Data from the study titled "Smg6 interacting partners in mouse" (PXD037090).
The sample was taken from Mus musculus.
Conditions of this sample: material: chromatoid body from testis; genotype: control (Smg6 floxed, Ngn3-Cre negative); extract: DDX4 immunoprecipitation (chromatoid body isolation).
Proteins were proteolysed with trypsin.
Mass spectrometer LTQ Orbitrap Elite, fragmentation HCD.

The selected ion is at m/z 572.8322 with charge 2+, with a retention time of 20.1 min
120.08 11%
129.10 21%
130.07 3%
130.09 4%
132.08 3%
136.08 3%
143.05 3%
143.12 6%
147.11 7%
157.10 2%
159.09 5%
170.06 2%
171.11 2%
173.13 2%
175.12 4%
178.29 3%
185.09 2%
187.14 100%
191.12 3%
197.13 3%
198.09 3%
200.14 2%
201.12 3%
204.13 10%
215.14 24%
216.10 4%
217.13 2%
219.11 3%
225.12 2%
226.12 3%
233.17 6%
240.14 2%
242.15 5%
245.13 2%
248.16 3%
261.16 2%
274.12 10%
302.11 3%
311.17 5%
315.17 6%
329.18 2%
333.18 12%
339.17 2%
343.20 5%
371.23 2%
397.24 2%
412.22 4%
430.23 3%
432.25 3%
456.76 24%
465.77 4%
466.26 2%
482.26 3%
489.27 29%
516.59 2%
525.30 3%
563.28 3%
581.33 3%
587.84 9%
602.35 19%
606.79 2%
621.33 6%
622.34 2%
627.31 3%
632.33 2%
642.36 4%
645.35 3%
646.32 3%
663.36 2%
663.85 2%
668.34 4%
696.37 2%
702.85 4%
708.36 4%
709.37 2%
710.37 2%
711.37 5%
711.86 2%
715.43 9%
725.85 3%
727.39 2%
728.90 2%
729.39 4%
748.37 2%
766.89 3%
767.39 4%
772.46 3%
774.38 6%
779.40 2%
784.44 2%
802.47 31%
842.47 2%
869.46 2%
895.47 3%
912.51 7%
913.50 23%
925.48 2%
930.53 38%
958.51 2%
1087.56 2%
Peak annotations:
- 129.10: y1-H2O
- 130.09: y1-NH3
- 143.12: int(LG-CO)
- 147.11: y1
- 157.10: int(GV)
- 171.11: int(LG)
- 173.13: int(SL-CO)
- 187.14: a2
- 197.13: b2-H2O
- 198.09: int(QS-H2O)
- 201.12: int(SL)
- 204.13: y2
- 215.14: b2
- 216.10: int(QS)
- 242.15: int(IQ)
- 311.17: int(IQS-H2O)
- 315.17: y3-H2O
- 329.18: int(IQS)
- 333.18: y3
- 343.20: b3
- 371.23: int(SLLG)
- 412.22: b4-H2O
- 430.23: b4
- 432.25: y4
- 456.76: y9-H2O²⁺
- 465.77: y9²⁺
- 489.27: y5
- 525.30: b5-H2O
- 602.35: y6
- 715.43: y7
- 802.47: y8
- 912.51: y9-H2O
- 913.50: y9-NH3
- 930.53: y9
What it could be:
1. TIQSLLGVEGK (prob. 0.99)
Mods: none; Precursor mass error: -0.1 ppm; Matched intensity: 67%; Cleavages seen: 9 of 10; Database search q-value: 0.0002; From protein: Piwi-like protein 2 (Piwil2, Q8CDG1); Residues: 653-663; Order not shown by the fragments: T1-I2